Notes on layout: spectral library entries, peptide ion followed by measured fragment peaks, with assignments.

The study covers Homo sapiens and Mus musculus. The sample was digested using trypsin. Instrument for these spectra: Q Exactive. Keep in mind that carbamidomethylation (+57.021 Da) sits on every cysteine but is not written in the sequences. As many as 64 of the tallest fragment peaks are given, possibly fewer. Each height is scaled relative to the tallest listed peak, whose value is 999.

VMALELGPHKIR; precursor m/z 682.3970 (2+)
	101.071/130
	102.055/92 Imm-E
	104.053/98 Imm-M
	110.071/319 Imm-H
	115.021/80
	120.081/185
	129.102/562
	136.076/181
	147.113/172
	155.117/350
	157.133/100 internal AL-CO
	160.043/262
	169.031/75
	172.071/148
	173.128/157
	175.119/514 y1
	176.019/493
	178.053/878
	185.128/132 internal AL
	185.166/77
	194.030/102
	201.123/166
	203.086/82 internal MA
	203.121/648 a2
	210.025/340
	231.116/558 b2
	242.149/80
	244.164/157
	260.040/414
	261.024/119
	278.050/607
	288.203/173 y2
	302.152/671 b3
	314.170/107 internal ALE
	404.018/169
	408.193/104
	410.760/177 y7²⁺
	415.237/81 b4
	416.299/81 y3
	436.197/96
	445.212/97 internal MALE
	471.074/353
	475.287/109 y8²⁺
	531.828/357 y9²⁺
	544.281/98 b5
	567.344/441 y10²⁺
	595.247/110
	632.858/369 y11²⁺
	639.365/87 b6-H2O
	650.411/371 y5
	658.831/125
	665.344/141
	667.842/391
	673.844/311
	676.334/80
	707.429/999 y6
	804.877/91
	820.517/706 y7
	850.364/84
	949.557/554 y8
	957.523/83
	1062.635/325 y9
	1133.683/584 y10
	1326.712/161
ID confidence: firm